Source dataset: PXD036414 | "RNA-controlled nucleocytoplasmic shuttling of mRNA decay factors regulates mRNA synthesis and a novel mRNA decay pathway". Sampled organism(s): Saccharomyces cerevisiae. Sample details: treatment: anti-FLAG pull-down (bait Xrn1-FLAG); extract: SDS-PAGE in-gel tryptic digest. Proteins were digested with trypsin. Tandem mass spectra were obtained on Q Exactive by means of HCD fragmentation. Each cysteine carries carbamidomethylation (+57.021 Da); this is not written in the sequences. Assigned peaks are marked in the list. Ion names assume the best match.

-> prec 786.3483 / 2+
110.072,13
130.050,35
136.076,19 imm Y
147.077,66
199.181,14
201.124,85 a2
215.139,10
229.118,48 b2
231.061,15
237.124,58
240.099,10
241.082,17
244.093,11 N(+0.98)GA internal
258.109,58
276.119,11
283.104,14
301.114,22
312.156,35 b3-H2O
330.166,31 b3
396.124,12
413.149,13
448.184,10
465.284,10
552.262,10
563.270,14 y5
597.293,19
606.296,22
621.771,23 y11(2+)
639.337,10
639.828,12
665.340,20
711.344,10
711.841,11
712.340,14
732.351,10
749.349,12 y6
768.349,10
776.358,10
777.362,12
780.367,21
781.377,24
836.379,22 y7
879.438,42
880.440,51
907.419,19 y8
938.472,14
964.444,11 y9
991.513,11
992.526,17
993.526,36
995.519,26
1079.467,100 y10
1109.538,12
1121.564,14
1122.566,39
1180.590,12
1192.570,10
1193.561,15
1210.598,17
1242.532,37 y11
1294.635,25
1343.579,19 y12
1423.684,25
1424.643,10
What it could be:
1. DITYN(+0.98)GASWEEGTK (almost certain, 99%)
Mods: deamidation on N5 | Monoisotopic mass: 1570.6787 Da | Share of listed intensity explained: 33% | Bond coverage: 8 of 13 | Species: Saccharomyces cerevisiae | Precursor neutral mass: 1570.682 Da | Order not shown by the fragments: D1-I2, E10-K14